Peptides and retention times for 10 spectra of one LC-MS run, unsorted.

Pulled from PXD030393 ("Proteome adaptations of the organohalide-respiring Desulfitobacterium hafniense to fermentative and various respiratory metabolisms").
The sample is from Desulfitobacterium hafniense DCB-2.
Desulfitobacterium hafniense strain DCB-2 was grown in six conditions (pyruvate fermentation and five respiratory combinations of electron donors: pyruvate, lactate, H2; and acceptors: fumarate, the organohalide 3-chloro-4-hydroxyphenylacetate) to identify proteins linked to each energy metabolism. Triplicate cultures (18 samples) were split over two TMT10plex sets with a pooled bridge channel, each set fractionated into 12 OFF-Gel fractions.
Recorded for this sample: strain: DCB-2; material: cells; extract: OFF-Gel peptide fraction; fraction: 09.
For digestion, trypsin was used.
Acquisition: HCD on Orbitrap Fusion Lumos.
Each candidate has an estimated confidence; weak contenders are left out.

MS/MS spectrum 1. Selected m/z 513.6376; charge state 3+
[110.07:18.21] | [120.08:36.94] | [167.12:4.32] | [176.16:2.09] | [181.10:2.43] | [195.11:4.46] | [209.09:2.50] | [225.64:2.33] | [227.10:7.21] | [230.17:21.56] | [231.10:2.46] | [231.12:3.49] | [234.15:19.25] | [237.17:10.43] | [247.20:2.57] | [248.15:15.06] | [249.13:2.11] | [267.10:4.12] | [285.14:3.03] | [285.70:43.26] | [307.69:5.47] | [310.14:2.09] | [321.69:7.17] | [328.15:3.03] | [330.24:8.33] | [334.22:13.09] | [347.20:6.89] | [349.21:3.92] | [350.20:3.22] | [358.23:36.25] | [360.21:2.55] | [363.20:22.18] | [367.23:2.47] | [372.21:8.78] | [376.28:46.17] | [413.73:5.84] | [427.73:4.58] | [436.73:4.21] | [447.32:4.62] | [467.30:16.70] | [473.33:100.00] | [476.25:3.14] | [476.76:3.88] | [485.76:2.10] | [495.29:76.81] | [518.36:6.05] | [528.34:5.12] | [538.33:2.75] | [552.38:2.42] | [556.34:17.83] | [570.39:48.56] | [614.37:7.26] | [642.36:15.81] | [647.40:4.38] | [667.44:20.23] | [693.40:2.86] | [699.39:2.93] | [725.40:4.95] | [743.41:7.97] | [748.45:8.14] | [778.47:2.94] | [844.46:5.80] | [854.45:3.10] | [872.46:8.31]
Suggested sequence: [TMT6plex]-QHFTEPPPK[TMT6plex] (confidence 0.90)
Identified fragments:
- y1, 376.28
- y2, 473.33
- y2++, 237.17
- y3, 570.39
- y3++, 285.70
- y4, 667.44
- y4++, 334.22
- b1, 358.23
- b2, 495.29
- b2++, 248.15
- b3, 642.36
- b3++, 321.69
- b4, 743.41
- b4++, 372.21
- b5, 872.46
- b5++, 436.73
- y3-H2O, 552.38
- y5-H2O, 778.47
- b4-H2O, 725.40
- b4-H2O++, 363.20
- b5-H2O, 854.45
- b5-H2O++, 427.73
- b6-H2O++, 476.25
- a1, 330.24
- a2, 467.30
- a3, 614.37
- a5, 844.46
- internal PP-CO, 167.12
- internal PP, 195.11
- internal EP-H2O, 209.09
- internal EP, 227.10
- internal TE, 231.10
- internal FT-H2O, 231.12
- internal FT, 249.13
- internal HF, 285.14
- internal TEP-H2O, 310.14
- internal TEP, 328.15
- imm H, 110.07
- imm F, 120.08
- intact tag, 230.17
RT: 58.5 min

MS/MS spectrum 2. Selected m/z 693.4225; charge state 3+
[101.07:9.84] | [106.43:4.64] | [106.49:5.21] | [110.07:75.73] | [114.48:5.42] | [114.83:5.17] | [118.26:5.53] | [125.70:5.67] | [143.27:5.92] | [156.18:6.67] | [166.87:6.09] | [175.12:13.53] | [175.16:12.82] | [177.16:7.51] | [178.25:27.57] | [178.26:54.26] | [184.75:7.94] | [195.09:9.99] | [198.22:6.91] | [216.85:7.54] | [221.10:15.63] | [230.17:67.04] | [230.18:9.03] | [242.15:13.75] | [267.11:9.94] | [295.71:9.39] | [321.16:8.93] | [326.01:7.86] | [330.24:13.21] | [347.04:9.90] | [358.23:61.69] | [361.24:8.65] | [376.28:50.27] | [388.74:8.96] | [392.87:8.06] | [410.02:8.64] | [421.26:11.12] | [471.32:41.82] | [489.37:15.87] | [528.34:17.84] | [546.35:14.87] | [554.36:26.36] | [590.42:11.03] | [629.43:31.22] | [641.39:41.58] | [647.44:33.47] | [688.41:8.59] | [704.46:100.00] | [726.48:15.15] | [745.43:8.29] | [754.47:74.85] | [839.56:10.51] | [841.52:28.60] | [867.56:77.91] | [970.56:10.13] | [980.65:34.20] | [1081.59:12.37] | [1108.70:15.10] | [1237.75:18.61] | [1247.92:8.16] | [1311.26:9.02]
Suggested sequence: [TMT6plex]-PVQSLIIQEHGGTLK[TMT6plex] (confidence 0.99)
Identified fragments:
- y1, 376.28
- y2, 489.37
- y3, 590.42
- y4, 647.44
- y5, 704.46
- y6, 841.52
- y6++, 421.26
- y7, 970.56
- b3, 554.36
- b4, 641.39
- b5, 754.47
- b6, 867.56
- b7, 980.65
- b8, 1108.70
- b9, 1237.75
- y4-H2O, 629.43
- y8-NH3, 1081.59
- a5, 726.48
- a6, 839.56
- internal HG, 195.09
- internal IQ, 242.15
- internal EH, 267.11
- imm Q, 101.07
- imm H, 110.07
- intact tag, 230.17
RT: 87.4 min

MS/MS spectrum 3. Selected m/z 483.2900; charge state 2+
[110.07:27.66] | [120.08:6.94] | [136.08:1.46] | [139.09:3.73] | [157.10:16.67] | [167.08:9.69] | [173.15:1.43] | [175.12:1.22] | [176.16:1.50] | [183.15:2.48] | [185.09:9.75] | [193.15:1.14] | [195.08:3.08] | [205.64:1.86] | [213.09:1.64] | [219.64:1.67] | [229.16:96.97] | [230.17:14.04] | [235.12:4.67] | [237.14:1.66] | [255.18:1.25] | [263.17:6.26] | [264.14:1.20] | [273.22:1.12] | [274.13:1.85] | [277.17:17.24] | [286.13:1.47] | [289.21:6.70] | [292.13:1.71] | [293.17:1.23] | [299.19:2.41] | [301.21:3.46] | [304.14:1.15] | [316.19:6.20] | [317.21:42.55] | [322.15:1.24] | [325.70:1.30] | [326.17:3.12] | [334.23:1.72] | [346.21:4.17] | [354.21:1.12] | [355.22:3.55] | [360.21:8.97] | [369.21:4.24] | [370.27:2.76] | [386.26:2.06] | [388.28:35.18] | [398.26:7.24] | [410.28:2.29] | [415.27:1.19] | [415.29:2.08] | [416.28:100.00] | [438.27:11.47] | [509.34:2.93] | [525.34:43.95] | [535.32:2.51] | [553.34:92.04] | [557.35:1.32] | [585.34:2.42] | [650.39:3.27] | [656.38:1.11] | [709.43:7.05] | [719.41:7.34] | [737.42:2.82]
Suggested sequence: [TMT6plex]-SVHPSPL (confidence 0.90)
Identified fragments:
- y2, 229.16
- y3, 316.19
- b1, 317.21
- b2, 416.28
- b3, 553.34
- b4, 650.39
- b4++, 325.70
- b5, 737.42
- b5++, 369.21
- b2-H2O, 398.26
- b3-H2O, 535.32
- b5-H2O, 719.41
- b5-H2O++, 360.21
- a1, 289.21
- a2, 388.28
- a3, 525.34
- a5, 709.43
- internal PS-CO, 157.10
- internal PS-H2O, 167.08
- internal PS, 185.09
- internal HP, 235.12
- internal VH, 237.14
- internal HPS-H2O, 304.14
- internal HPS, 322.15
- imm H, 110.07
- intact tag, 230.17
RT: 62.4 min

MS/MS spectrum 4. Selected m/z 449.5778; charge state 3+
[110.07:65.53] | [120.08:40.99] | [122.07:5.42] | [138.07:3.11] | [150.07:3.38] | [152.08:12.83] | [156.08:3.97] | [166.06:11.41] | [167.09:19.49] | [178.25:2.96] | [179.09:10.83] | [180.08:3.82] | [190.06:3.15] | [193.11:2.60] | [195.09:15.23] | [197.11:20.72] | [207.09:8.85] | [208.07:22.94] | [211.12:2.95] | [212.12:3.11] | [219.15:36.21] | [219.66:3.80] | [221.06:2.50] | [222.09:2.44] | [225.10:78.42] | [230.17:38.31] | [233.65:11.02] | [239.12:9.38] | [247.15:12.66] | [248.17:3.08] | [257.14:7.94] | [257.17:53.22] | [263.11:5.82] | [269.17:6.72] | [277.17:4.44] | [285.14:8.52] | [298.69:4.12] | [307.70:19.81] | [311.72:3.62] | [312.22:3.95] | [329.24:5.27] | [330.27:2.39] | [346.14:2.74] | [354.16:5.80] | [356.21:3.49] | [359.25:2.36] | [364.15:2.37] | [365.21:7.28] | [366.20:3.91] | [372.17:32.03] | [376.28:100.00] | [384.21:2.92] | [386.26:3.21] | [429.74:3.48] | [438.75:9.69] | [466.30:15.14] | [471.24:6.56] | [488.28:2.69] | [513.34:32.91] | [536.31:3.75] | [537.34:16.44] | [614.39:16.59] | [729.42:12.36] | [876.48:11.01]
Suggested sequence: SHFVFDTHK[TMT6plex] (confidence 0.99)
Identified fragments:
- y1, 376.28
- y2, 513.34
- y2++, 257.17
- y3, 614.39
- y3++, 307.70
- y4, 729.42
- y4++, 365.21
- y5, 876.48
- y5++, 438.75
- y6++, 488.28
- b2, 225.10
- b3, 372.17
- b4, 471.24
- y1-NH3, 359.25
- y3-H2O++, 298.69
- y4-H2O++, 356.21
- y5-H2O++, 429.74
- b2-H2O, 207.09
- b3-H2O, 354.16
- a2, 197.11
- internal TH-CO, 211.12
- internal FV-CO, 219.15
- internal TH, 239.12
- internal FV, 247.15
- internal HF-CO, 257.14
- internal FD, 263.11
- internal HF, 285.14
- internal FDT-H2O, 346.14
- internal FDT, 364.15
- internal HFV, 384.21
- imm H, 110.07
- imm F, 120.08
- intact tag, 230.17
RT: 60.7 min

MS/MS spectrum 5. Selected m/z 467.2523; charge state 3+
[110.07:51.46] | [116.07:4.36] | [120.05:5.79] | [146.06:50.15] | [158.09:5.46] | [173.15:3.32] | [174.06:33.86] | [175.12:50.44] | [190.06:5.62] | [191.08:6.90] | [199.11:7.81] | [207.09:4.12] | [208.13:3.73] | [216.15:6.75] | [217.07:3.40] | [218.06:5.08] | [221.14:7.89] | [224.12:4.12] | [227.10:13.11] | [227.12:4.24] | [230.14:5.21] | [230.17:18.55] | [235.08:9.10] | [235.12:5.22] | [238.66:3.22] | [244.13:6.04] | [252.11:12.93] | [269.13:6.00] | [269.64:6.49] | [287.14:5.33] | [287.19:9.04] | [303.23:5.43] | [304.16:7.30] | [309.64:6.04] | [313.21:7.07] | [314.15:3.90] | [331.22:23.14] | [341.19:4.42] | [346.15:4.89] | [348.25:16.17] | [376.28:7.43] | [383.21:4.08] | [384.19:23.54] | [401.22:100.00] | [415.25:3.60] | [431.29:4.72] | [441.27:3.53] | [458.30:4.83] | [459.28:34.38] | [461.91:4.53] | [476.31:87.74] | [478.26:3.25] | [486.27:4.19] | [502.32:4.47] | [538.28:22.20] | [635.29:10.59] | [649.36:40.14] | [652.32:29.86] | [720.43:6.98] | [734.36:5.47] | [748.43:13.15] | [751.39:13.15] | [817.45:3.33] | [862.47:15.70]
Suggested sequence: [TMT6plex]-TQW[Trp->Kynurenin]VNHPER (confidence 0.90)
Identified fragments:
- y1, 175.12
- y2, 304.16
- y3, 401.22
- y4, 538.28
- y4++, 269.64
- y5, 652.32
- y6, 751.39
- b1, 331.22
- b2, 459.28
- b3, 649.36
- b4, 748.43
- b5, 862.47
- y1-NH3, 158.09
- y2-NH3, 287.14
- y3-H2O, 383.21
- y3-NH3, 384.19
- y5-NH3, 635.29
- y6-NH3, 734.36
- b2-H2O, 441.27
- a1, 303.23
- a2, 431.29
- a4, 720.43
- internal PE-CO, 199.11
- internal NH-CO, 224.12
- internal PE, 227.10
- internal HP, 235.12
- internal NH, 252.11
- imm H, 110.07
- intact tag, 230.17
RT: 50.3 min

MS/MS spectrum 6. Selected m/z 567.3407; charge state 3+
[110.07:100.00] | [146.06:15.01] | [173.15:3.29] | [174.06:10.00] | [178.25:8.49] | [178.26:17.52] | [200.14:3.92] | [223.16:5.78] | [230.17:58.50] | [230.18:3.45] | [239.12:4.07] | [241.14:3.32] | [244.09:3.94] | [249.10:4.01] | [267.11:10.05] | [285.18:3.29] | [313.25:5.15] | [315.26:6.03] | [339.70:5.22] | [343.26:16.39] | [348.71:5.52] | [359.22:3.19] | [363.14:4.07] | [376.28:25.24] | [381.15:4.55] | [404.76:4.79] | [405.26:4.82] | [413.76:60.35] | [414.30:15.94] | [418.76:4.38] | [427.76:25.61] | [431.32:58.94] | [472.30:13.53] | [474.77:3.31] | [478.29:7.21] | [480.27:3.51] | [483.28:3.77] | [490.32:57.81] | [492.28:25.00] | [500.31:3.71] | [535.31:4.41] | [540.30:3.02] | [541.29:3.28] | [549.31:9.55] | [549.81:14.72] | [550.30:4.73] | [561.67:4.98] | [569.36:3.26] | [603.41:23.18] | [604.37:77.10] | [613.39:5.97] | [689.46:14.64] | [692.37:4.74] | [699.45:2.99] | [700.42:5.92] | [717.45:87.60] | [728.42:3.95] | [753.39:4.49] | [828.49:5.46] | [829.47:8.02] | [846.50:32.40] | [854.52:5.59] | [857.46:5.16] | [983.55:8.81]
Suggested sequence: [TMT6plex]-LAW[Trp->Kynurenin]LHENINK[TMT6plex] (confidence 0.90)
Identified fragments:
- y1, 376.28
- y2, 490.32
- y3, 603.41
- y5, 846.50
- b1, 343.26
- b2, 414.30
- b3, 604.37
- b4, 717.45
- b5, 854.52
- b5++, 427.76
- b6, 983.55
- b6++, 492.28
- b7++, 549.31
- y4-NH3, 700.42
- y5-H2O, 828.49
- y5-NH3, 829.47
- b4-H2O, 699.45
- b5-H2O++, 418.76
- b6-H2O++, 483.28
- b7-H2O++, 540.30
- a1, 315.26
- a4, 689.46
- precursor-NH3+++, 561.67
- internal HE-CO, 239.12
- internal EN, 244.09
- internal HE-H2O, 249.10
- internal HE, 267.11
- internal HEN-H2O, 363.14
- internal HEN, 381.15
- imm H, 110.07
- intact tag, 230.17
RT: 84.7 min

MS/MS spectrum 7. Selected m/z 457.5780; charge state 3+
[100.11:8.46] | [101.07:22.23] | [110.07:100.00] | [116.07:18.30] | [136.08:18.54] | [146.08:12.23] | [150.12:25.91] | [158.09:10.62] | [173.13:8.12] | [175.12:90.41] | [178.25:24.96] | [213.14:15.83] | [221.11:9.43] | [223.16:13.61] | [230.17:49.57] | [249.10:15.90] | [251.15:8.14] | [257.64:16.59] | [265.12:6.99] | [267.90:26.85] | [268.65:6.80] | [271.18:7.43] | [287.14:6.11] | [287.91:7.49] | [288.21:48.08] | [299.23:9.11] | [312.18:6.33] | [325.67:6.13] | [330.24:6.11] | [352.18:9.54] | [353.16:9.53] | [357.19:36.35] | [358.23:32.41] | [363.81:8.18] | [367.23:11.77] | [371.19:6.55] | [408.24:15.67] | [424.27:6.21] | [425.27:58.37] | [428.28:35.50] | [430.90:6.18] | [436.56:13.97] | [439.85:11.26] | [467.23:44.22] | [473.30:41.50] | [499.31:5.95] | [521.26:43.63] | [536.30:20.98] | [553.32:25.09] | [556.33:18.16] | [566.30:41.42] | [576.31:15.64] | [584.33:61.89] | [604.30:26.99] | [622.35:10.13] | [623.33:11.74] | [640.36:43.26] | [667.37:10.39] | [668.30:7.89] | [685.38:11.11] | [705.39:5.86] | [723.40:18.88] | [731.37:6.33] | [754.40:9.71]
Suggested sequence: [TMT6plex]-PEQM[Oxidation]SQHIR (confidence 0.99)
Identified fragments:
- y1, 175.12
- y2, 288.21
- y3, 425.27
- y3++, 213.14
- y4, 553.32
- y5, 640.36
- b3, 584.33
- b4, 731.37
- y1-NH3, 158.09
- y2-NH3, 271.18
- y3-NH3, 408.24
- y4-NH3, 536.30
- y4-NH3++, 268.65
- y5-H2O, 622.35
- y5-NH3, 623.33
- y6-CH4SO, 723.40
- b4-CH4SO, 667.37
- b5-CH4SO, 754.40
- a1, 299.23
- a2, 428.28
- a3, 556.33
- internal HI-CO, 223.16
- internal HI, 251.15
- internal SQH, 353.16
- imm Q, 101.07
- imm H, 110.07
- intact tag, 230.17
RT: 40.9 min

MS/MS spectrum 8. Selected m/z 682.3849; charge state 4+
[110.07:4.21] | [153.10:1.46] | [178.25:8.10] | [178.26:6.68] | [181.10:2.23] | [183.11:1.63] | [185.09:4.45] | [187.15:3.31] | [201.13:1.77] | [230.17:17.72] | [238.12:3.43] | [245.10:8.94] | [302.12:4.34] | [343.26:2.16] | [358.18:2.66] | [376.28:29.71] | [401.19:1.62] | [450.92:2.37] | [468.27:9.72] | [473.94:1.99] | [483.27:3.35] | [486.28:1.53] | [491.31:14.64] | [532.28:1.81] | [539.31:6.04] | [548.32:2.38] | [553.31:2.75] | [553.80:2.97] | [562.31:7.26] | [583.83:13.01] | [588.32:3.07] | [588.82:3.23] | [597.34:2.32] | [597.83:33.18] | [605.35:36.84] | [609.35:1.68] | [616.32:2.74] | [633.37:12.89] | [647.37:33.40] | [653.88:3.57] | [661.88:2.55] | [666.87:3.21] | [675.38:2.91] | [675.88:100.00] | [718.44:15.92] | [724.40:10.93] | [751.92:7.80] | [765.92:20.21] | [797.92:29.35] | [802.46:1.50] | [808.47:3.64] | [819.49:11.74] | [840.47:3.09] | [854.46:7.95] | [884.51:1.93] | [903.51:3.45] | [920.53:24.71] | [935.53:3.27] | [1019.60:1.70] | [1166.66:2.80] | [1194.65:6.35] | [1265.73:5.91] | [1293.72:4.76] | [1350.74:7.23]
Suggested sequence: [TMT6plex]-IHRPSDTSAVGPM[Oxidation]LVTTLNN[Deamidated]K[TMT6plex] (confidence 0.95)
Identified fragments:
- y1, 376.28
- y2, 491.31
- y3, 605.35
- y4, 718.44
- y5, 819.49
- y6, 920.53
- y7, 1019.60
- y13++, 802.46
- b1, 343.26
- b6, 935.53
- b6++, 468.27
- b8++, 562.31
- b9, 1194.65
- b9++, 597.83
- b10, 1293.72
- b10++, 647.37
- b11, 1350.74
- b11++, 675.88
- b11+++, 450.92
- b12++, 724.40
- b12+++, 483.27
- b13++, 797.92
- b13+++, 532.28
- b14++, 854.46
- y3-NH3, 588.32
- y6-NH3, 903.51
- b8-H2O++, 553.31
- b8-NH3++, 553.80
- b9-H2O++, 588.82
- b11-H2O++, 666.87
- a9, 1166.66
- a10, 1265.73
- internal VT-H2O, 183.11
- internal PS, 185.09
- internal VT, 201.13
- internal PM[Oxidation], 245.10
- internal GPM[Oxidation], 302.12
- internal PM[Oxidation]L, 358.18
- internal VGPM[Oxidation], 401.19
- imm H, 110.07
- intact tag, 230.17
RT: 81.1 min

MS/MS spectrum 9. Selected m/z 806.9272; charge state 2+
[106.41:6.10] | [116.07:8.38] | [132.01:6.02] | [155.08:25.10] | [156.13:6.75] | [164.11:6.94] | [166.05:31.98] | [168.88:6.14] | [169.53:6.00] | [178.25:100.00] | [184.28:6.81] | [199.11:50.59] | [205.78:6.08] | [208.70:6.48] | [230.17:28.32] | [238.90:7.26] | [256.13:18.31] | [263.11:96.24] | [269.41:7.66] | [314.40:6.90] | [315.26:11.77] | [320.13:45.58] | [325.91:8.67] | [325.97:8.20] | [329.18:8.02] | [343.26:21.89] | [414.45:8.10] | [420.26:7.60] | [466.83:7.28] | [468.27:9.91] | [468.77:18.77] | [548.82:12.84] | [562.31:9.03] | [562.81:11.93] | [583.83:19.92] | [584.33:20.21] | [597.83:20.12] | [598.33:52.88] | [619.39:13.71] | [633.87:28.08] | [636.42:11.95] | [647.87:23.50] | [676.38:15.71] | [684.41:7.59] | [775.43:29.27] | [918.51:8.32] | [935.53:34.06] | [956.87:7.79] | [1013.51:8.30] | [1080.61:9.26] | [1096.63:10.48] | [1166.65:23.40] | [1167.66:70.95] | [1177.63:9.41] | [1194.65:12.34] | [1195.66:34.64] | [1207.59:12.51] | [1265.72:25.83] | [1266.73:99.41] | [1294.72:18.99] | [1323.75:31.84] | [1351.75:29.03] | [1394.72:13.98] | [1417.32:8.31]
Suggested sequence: [TMT6plex]-IHRPSDTSAVGPM[Oxidation] (confidence 0.99)
Identified fragments:
- y1, 166.05
- y2, 263.11
- y3, 320.13
- b1, 343.26
- b3, 636.42
- b6, 935.53
- b6++, 468.27
- b8++, 562.31
- b9, 1194.65
- b9++, 597.83
- y2-CH4SO, 199.11
- y3-CH4SO, 256.13
- b3-NH3, 619.39
- b6-NH3, 918.51
- b9-NH3, 1177.63
- a1, 315.26
- a9, 1166.65
- intact tag, 230.17
- b8++ iso1, 562.81
RT: 53.7 min

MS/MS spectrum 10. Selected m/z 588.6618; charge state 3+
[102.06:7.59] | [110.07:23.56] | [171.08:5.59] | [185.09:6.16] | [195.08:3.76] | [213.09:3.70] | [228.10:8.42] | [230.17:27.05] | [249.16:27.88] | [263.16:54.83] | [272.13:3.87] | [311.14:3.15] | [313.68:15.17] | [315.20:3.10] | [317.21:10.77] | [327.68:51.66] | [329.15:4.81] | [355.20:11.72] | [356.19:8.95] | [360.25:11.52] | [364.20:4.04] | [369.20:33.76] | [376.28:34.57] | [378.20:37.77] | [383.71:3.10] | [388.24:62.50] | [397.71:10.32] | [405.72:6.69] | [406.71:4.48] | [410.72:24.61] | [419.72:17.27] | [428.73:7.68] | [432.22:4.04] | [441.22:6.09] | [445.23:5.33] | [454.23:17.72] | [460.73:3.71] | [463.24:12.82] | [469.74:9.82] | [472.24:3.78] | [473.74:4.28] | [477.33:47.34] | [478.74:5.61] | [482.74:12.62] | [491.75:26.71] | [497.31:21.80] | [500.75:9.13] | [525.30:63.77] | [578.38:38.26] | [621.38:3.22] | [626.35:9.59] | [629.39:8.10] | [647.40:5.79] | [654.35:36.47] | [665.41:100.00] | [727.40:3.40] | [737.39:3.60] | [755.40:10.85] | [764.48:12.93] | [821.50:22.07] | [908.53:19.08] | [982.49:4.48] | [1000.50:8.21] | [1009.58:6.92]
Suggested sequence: [TMT6plex]-SAHETTSGVSTTK[TMT6plex] (confidence 0.99)
Identified fragments:
- y1, 376.28
- y2, 477.33
- y3, 578.38
- y4, 665.41
- y5, 764.48
- y6, 821.50
- y7, 908.53
- y8, 1009.58
- b1, 317.21
- b2, 388.24
- b3, 525.30
- b3++, 263.16
- b4, 654.35
- b4++, 327.68
- b5, 755.40
- b5++, 378.20
- b6++, 428.73
- b7++, 472.24
- b8, 1000.50
- b8++, 500.75
- y4-H2O, 647.40
- b5-H2O, 737.39
- b5-H2O++, 369.20
- b6-H2O++, 419.72
- b7-H2O++, 463.24
- b8-H2O, 982.49
- b8-H2O++, 491.75
- a2, 360.25
- a3, 497.31
- a4, 626.35
- a5, 727.40
- imm E, 102.06
- imm H, 110.07
- intact tag, 230.17
RT: 47.7 min